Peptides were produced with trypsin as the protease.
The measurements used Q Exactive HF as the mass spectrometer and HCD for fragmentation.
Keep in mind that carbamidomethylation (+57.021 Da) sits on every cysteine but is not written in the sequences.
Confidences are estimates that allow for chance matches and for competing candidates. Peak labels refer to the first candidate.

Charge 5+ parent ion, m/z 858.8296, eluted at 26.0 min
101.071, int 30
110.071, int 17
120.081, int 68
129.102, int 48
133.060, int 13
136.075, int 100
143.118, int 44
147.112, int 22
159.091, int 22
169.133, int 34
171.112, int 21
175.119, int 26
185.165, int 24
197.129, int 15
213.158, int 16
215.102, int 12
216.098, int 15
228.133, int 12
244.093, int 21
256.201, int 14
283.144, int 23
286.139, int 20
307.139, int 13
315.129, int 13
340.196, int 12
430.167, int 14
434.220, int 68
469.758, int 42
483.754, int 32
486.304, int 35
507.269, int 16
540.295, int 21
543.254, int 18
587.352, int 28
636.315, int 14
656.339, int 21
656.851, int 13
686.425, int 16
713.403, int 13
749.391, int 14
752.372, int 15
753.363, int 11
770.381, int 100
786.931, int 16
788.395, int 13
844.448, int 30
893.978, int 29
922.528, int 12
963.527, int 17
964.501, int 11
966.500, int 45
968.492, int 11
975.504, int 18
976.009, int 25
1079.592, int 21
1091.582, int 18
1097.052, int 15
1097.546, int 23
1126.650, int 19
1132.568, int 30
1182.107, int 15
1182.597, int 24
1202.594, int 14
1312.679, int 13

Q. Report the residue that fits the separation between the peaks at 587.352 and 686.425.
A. Delta = 99.073; match: valine (V) (residue mass 99.068).

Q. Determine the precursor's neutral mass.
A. The m/z less the proton mass (1.00728), all multiplied by 5, is 4289.112 Da.

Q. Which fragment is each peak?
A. 147.112 is y1, 486.304 is y4, 587.352 is y5, 686.425 is y6, 1126.650 is y10, 1312.679 is y12, 656.851 is y12(2+), 713.403 is y13(2+), 786.931 is y14(2+), 844.448 is y15(2+), 893.978 is y16(2+), 975.504 is y17(2+), 1097.052 is y19(2+), 1132.568 is y20(2+), 1182.107 is y21(2+), 788.395 is y21(3+), 430.167 is b3, 543.254 is b4, 656.339 is b5, 770.381 is b6, 434.220 is b7(2+), 966.500 is b8, 483.754 is b8(2+), 1079.592 is b9, 540.295 is b9(2+), 129.102 is y1-H2O, 752.372 is b6-H2O, 753.363 is b6-NH3, 143.118 is int. AV-CO, 169.133 is int. PV-CO, 171.112 is int. AV, 185.165 is int. VI-CO, 197.129 is int. PV, 213.158 is int. VI, 215.102 is int. VD, 216.098 is int. SQ, 228.133 is int. LN, 244.093 is int. DQ, 286.139 is int. VAD, 315.129 is int. ADQ, 340.196 is int. PNK, 101.071 is immonium Q, 110.071 is immonium H, 120.081 is immonium F, 136.075 is immonium Y, 976.009 is y17(2+) 13C, 1097.546 is y19(2+) 13C

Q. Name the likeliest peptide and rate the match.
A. EYHLLNPVIVDCTSSQAVADQYVDFLADGFHVVTPNKK (prob. 0.99)

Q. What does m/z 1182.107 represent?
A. m/z 1182.107, ion y21(2+), the last 21 residues (VADQYVDFLADGFHVVTPNKK), charge 2+.

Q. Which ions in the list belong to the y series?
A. y1, y4, y5, y6, y10, y12, y13, y14, y15, y16, y17, y19, y20 and y21.

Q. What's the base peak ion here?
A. The signal at m/z 770.381 is annotated b6: the first 6 residues (EYHLLN), charge 1+.

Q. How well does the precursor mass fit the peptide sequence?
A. From the calculated m/z, 858.8293, an error of +0.3 ppm follows.